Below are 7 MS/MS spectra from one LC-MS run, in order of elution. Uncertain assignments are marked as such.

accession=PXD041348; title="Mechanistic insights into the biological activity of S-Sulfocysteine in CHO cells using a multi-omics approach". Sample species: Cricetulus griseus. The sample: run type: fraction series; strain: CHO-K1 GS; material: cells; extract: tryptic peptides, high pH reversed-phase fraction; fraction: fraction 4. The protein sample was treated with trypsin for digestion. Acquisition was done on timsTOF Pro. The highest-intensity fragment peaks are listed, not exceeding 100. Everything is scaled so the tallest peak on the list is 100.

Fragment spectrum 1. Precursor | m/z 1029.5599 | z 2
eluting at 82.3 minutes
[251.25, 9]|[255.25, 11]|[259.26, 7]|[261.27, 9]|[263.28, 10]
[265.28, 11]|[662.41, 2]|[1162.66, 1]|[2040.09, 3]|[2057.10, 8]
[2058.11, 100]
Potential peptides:
1. (tmtpro)-GNVFSSPSASGTPNK(tmtpro) [0.60]
Precursor neutral mass: 2057.105 Da
Assigned peaks:
m/z 662.41: y3
m/z 1162.66: y9
m/z 2058.11: parent

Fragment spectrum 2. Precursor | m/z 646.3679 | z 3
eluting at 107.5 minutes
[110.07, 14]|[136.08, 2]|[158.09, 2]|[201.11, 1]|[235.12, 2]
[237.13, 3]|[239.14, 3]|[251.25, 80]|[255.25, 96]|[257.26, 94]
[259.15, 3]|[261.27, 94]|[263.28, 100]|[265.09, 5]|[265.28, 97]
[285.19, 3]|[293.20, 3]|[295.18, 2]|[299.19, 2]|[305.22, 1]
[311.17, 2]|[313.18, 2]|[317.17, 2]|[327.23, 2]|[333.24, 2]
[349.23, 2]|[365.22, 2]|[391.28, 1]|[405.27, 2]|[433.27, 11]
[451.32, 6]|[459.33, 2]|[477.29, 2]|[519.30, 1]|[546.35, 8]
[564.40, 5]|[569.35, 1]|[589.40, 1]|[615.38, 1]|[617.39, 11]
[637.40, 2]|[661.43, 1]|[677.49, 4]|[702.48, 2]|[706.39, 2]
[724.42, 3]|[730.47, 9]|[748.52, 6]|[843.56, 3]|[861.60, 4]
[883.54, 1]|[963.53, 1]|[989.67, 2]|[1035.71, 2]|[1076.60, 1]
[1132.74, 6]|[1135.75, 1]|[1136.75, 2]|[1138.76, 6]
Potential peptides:
1. (tmtpro)-QIC(cam)LSGLHSWK(tmtpro) [0.90]
Molecular formula: C75[13C]14H143N19[15N]4O22S | Monoisotopic mass: 1936.0850 Da | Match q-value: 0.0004 | Precursor neutral mass: 1936.082 Da | Residues the ladder does not order: L4-G6
Assigned peaks:
m/z 451.32: y1
m/z 637.40: y2
m/z 724.42: y3
m/z 433.27: b1
m/z 546.35: b2
m/z 706.39: b3
m/z 963.53: b6
m/z 1076.60: b7
m/z 405.27: a1
m/z 110.07: immonium H

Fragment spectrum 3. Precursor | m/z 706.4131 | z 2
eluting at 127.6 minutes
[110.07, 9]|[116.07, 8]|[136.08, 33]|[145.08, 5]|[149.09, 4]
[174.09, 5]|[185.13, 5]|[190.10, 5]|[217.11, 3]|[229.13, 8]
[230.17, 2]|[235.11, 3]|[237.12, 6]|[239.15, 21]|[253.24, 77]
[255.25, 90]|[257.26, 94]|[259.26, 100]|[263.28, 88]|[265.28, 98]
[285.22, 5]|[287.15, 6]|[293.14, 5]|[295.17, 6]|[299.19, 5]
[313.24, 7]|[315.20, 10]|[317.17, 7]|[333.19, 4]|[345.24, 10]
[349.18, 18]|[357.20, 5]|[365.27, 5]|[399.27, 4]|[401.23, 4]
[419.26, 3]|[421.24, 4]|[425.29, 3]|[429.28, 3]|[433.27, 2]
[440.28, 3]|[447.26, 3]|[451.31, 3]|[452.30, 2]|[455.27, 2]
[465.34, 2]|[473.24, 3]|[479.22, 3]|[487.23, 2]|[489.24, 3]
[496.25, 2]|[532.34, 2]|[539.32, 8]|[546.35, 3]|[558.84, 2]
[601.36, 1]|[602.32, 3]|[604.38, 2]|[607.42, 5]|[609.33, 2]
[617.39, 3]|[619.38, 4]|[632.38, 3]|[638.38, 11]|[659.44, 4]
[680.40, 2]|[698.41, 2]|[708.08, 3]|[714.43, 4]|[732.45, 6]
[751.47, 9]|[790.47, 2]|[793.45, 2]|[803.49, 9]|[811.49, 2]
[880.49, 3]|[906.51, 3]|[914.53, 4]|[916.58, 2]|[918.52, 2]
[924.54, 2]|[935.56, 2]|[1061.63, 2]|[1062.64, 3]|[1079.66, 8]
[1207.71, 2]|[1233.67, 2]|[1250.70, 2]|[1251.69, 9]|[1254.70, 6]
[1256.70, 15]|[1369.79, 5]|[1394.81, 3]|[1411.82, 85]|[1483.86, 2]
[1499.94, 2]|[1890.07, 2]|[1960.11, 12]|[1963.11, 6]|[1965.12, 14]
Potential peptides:
1. (tmtpro)-NLSLAIFSSR [0.90]
Molecular formula: C57[13C]7H107N15[15N]2O18 | Monoisotopic mass: 1410.8156 Da | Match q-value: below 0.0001 | Precursor neutral mass: 1410.812 Da | Residues the ladder does not order: S8-R10
Assigned peaks:
m/z 349.18: y3
m/z 496.25: y4
m/z 609.33: y5
m/z 793.45: y7
m/z 880.49: y8
m/z 419.26: b1
m/z 532.34: b2
m/z 619.38: b3
m/z 732.45: b4
m/z 803.49: b5
m/z 916.58: b6
m/z 479.22: y4-NH3
m/z 601.36: b3-H2O
m/z 714.43: b4-H2O
m/z 1411.82: parent

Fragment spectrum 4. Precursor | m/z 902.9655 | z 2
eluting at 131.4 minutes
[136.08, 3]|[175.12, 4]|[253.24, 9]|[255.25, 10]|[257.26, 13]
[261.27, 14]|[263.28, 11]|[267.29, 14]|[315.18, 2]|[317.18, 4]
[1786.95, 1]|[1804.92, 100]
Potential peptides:
1. (tmtpro)-SSSSMVLGYWDIR [0.60]
Precursor neutral mass: 1803.916 Da
Assigned peaks:
m/z 175.12: y1
m/z 1804.92: parent
m/z 136.08: immonium Y

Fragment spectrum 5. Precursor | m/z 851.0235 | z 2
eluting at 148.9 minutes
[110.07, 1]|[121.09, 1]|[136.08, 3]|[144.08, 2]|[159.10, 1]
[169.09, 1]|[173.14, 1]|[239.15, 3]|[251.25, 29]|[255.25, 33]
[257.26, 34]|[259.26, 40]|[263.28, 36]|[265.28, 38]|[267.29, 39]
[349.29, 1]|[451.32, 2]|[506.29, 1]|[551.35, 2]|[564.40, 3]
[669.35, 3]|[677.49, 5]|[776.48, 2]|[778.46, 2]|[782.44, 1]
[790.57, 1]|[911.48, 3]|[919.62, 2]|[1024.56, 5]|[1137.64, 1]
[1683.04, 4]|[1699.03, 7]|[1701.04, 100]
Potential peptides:
1. (tmtpro)-NSYLEILLK(tmtpro) [0.90]
Molecular formula: C67[13C]14H135N13[15N]4O21 | Monoisotopic mass: 1700.0370 Da | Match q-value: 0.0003 | Precursor neutral mass: 1700.032 Da | Residues the ladder does not order: N1-S2
Assigned peaks:
m/z 451.32: y1
m/z 564.40: y2
m/z 677.49: y3
m/z 790.57: y4
m/z 919.62: y5
m/z 506.29: b2
m/z 669.35: b3
m/z 782.44: b4
m/z 911.48: b5
m/z 1024.56: b6
m/z 1137.64: b7
m/z 1701.04: parent
m/z 136.08: immonium Y

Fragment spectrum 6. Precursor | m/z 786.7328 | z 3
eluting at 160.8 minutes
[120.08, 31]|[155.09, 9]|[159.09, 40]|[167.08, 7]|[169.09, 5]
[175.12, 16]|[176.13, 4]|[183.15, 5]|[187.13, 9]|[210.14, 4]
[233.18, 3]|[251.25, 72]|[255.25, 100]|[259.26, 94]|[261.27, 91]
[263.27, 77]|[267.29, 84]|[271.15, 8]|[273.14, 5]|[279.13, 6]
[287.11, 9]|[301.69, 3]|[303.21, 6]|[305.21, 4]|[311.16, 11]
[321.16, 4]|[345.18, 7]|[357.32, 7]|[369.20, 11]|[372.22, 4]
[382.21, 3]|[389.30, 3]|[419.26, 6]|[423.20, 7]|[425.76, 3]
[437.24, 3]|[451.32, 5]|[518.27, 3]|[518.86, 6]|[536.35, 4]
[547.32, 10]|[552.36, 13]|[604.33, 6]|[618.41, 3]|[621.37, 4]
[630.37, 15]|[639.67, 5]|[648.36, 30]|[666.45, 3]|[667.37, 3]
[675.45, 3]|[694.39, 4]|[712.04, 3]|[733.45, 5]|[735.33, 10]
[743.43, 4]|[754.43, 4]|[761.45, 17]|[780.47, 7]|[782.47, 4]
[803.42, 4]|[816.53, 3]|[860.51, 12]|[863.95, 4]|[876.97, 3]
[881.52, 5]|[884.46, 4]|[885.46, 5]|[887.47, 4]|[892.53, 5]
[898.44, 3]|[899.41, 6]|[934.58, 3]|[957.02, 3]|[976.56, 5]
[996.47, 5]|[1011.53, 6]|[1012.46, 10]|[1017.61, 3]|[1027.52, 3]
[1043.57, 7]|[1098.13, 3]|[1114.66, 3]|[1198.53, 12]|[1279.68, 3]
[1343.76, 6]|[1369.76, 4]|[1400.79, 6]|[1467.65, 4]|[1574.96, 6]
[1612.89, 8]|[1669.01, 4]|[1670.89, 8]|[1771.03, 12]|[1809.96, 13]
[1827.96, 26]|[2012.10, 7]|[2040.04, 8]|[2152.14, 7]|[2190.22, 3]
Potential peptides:
1. (tmtpro)-NQTLVQTAWNYMNDSLR [0.90]
Molecular formula: C96[13C]7H161N27[15N]2O32S | Monoisotopic mass: 2357.1759 Da | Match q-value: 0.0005 | Precursor neutral mass: 2357.177 Da | Residues the ladder does not order: Q6-A8, N10-Y11, M12-R17
Assigned peaks:
m/z 735.33: y6
m/z 1012.46: y8
m/z 1198.53: y9
m/z 419.26: b1
m/z 547.32: b2
m/z 648.36: b3
m/z 761.45: b4
m/z 860.51: b5
m/z 743.43: b4-H2O
m/z 159.09: immonium W
m/z 305.21: tag ion
Another precursor seems to contribute: (tmtpro)-K(tmtpro)IWC(cam)FGPDGTGPNILTDITK(tmtpro), charge 4, m/z 787.19; its peaks: y1 451.32, y2 552.36, y5 881.52, b6 1400.79, b11 1827.96, b14 2152.14

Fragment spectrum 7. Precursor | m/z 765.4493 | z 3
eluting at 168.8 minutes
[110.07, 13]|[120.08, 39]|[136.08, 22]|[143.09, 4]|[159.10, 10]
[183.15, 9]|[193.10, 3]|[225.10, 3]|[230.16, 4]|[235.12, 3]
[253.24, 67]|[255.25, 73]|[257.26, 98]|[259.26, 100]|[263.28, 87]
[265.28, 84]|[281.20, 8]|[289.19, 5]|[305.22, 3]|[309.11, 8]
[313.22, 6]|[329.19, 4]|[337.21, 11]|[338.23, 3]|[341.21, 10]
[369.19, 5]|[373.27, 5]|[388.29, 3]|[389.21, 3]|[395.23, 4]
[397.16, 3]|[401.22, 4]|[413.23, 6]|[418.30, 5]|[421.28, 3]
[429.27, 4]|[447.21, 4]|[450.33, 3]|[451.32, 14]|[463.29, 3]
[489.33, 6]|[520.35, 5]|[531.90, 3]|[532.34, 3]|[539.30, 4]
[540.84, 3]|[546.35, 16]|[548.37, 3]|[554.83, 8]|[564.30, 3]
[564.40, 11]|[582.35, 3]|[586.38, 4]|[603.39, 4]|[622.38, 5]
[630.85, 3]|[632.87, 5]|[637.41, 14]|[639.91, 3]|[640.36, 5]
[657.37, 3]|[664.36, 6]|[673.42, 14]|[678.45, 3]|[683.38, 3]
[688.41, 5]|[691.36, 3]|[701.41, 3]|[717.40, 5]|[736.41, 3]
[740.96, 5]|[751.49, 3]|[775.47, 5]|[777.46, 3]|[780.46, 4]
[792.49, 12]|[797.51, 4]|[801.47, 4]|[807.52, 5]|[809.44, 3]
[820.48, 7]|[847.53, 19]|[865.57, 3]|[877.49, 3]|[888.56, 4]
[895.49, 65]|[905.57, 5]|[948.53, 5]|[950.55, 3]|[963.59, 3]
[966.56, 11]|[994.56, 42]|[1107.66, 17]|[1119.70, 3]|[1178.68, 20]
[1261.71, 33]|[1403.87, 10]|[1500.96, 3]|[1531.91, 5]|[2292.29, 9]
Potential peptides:
1. (tmtpro)-LPASFQESLGLPLWK(tmtpro) [0.90]
Molecular formula: C97[13C]14H174N20[15N]4O27 | Monoisotopic mass: 2293.3331 Da | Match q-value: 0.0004 | Precursor neutral mass: 2293.326 Da | Residues the ladder does not order: P2-A3, E7-L11, P12-L13
Assigned peaks:
m/z 451.32: y1
m/z 637.41: y2
m/z 847.53: y4
m/z 418.30: b1
m/z 586.38: b3
m/z 673.42: b4
m/z 820.48: b5
m/z 948.53: b6
m/z 792.49: a5
m/z 120.08: immonium F